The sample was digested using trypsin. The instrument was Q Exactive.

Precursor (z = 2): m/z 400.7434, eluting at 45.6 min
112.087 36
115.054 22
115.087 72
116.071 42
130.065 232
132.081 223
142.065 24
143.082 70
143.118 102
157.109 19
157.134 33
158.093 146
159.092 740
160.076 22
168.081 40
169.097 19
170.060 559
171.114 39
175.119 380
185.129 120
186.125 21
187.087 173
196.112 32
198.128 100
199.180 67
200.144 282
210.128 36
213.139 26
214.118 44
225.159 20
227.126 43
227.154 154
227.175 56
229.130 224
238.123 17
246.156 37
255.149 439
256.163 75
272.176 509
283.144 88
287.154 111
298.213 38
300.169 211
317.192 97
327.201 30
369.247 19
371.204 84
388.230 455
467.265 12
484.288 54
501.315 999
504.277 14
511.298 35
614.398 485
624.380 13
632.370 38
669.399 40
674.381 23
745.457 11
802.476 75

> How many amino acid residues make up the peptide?
7 amino acid residues.

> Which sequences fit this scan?
WLIAAAR
ID confidence: 99%

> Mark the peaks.
175.12 y1 +R
246.16 y2 +A
317.19 y3 +A
388.23 y4 +A
501.32 y5 +I
614.40 y6 +L
300.17 b2 +WL
484.29 b4 +IA
157.11 y1-18
158.09 y1-17
229.13 y2-17
371.20 y4-17
272.18 a2
115.09 internal-AA-28
143.08 internal-AA
157.13 internal-IA-28
185.13 internal-IA
199.18 internal-LI-28
214.12 internal-AAA
227.18 internal-LI
298.21 internal-LIA
327.20 internal-IAAA
369.25 internal-LIAA
112.09 imm. R-17
159.09 imm. W